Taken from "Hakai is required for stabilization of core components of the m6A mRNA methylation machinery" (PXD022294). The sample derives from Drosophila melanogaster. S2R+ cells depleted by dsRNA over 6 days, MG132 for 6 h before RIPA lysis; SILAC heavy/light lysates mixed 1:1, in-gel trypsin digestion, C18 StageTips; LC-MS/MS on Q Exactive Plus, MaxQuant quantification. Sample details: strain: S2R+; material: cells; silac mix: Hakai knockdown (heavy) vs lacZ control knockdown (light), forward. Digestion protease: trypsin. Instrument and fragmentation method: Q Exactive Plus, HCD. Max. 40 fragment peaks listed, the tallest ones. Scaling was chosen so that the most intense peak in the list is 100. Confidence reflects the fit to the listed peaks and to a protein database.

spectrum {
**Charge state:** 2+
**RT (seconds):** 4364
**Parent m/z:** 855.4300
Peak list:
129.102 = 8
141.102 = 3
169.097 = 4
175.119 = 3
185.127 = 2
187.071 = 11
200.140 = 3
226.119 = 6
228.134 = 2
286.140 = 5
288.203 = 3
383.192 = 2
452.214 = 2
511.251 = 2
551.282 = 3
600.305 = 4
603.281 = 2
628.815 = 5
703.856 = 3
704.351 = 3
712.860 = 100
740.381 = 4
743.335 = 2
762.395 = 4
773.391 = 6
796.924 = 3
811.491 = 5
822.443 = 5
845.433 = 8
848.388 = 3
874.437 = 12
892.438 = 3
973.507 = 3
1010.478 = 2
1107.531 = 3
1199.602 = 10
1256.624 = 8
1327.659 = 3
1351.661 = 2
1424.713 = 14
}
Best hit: DAVPAGPEVTGNANELR, confident, 99%
PTMs: none; Formula: C71H116N22O27; Calculated mass: 1708.8380 Da; Matched intensity: 79%; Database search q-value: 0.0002; Protein: Homocysteine-induced endoplasmic reticulum protein, isoform A (Herp, Q9VLW9); Taxon: Drosophila melanogaster; Stretches of unproven order: D1-A2, P7-E8, G11-E15
Assignments: 175.119 y1+ | 288.203 y2+ | 773.391 y7+ | 874.437 y8+ | 973.507 y9+ | 1199.602 y11+ | 600.305 y11++ | 1256.624 y12+ | 628.815 y12++ | 1327.659 y13+ | 1424.713 y14+ | 712.860 y14++ | 762.395 y15++ | 187.071 b2+ | 286.140 b3+ | 383.192 b4+ | 511.251 b6+ | 703.856 y14-H2O++ | 704.351 y14-NH3++ | 141.102 int. PA-CO | 169.097 int. PA | 226.119 int. PAG | 452.214 int. PAGPE | 551.282 int. PAGPEV